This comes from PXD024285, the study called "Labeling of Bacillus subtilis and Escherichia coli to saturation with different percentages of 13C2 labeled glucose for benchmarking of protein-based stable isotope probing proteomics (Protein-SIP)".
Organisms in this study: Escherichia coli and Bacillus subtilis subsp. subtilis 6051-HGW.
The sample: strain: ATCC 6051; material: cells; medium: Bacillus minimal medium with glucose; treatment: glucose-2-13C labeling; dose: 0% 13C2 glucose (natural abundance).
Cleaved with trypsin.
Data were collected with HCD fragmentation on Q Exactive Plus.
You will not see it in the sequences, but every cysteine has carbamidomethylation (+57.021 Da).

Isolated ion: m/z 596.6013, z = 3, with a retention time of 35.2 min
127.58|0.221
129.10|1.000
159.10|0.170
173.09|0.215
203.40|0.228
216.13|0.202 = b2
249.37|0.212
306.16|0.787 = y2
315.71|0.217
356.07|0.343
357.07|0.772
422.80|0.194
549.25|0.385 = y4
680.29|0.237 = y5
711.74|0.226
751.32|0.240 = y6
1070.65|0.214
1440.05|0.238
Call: SKSDKTDSSTAMQDMR
Confidence in the match: probable
Alternative assignments: none found
Molecular formula: C68H118N22O30S2
Calculated monoisotopic mass: 1786.7826 Da
Error: -0.3 ppm
Bond coverage: 5 of 15
Organism: Bacillus subtilis
Neutral mass: 1786.782 Da